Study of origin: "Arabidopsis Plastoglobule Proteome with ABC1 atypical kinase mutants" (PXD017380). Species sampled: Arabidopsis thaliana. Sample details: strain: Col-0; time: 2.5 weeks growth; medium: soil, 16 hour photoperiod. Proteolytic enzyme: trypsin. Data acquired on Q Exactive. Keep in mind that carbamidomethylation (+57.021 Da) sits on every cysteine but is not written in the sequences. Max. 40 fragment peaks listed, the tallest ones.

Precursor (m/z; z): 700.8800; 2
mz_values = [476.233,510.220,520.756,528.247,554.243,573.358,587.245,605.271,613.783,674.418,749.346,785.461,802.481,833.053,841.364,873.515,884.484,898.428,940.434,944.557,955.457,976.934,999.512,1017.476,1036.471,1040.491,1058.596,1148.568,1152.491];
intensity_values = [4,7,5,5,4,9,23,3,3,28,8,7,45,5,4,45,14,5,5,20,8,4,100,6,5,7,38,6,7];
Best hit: ENVNAAQTTLLAR
Probability correct: 90%
Also possible: none close
Mods: none | Molecular formula: C58H101N19O21 | Mass error: +2.5 ppm | From protein: Fructose-bisphosphate aldolase 2, chloroplastic (FBA2, Q944G9) | Protein positions: 354-366 | Species: Arabidopsis thaliana | Residues the ladder does not order: E1-V3, T8-R13
Peaks accounted for:
ion	m/z
y7	802.481
y8	873.515
y10	1058.596
y6	674.418
y9	944.557
y7-NH3	785.461
b5	528.247